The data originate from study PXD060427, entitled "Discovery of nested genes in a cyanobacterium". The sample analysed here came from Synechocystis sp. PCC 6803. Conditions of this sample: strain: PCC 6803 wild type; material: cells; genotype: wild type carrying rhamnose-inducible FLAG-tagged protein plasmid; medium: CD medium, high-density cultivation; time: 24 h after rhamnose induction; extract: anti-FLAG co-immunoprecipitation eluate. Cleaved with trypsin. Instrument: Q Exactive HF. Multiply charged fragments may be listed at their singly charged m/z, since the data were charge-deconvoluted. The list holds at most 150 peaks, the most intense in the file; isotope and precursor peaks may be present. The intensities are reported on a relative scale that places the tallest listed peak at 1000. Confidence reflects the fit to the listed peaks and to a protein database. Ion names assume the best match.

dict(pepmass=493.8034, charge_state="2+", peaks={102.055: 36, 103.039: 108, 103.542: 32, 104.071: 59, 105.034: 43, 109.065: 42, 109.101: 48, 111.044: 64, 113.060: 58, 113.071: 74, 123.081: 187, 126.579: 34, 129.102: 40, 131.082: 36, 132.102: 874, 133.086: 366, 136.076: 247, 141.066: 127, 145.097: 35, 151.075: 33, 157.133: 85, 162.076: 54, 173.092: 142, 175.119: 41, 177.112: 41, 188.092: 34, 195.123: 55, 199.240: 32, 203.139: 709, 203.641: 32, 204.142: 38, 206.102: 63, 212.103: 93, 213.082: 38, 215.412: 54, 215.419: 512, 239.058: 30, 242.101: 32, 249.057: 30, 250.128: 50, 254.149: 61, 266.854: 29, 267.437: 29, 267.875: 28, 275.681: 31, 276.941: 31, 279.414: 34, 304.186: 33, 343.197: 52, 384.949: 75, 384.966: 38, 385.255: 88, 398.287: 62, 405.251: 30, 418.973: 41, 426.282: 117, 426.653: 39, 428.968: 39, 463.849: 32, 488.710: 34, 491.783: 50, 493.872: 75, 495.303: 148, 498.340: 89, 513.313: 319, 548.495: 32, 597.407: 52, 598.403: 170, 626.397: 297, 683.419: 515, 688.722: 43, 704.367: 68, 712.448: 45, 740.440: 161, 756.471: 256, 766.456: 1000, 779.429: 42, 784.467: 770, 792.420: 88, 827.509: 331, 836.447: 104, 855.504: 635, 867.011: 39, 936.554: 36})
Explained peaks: 132.102: y1+, 203.139: y2+, 304.186: y3+, 426.282: b4+, 513.313: b5+, 626.397: b6+, 683.419: b7+, 784.467: b8+, 855.504: b9+, 343.197: y4-H2O+, 766.456: b8-H2O+, 398.287: a4+, 598.403: a6+, 756.471: a8+, 827.509: a9+, 145.097: int. TA-CO, 173.092: int. TA, 204.142: y2+ M+1
Leading candidate: RVGLSLGTAL, 99%
Monoisotopic mass: 985.5920 Da
Precursor error: +0.2 ppm
Intensity explained: 58%
Bonds covered: 6 of 9
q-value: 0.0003
Taxon: Synechocystis sp.
Measured neutral mass: 985.592 Da
Residues whose order the peaks leave open: R1-L4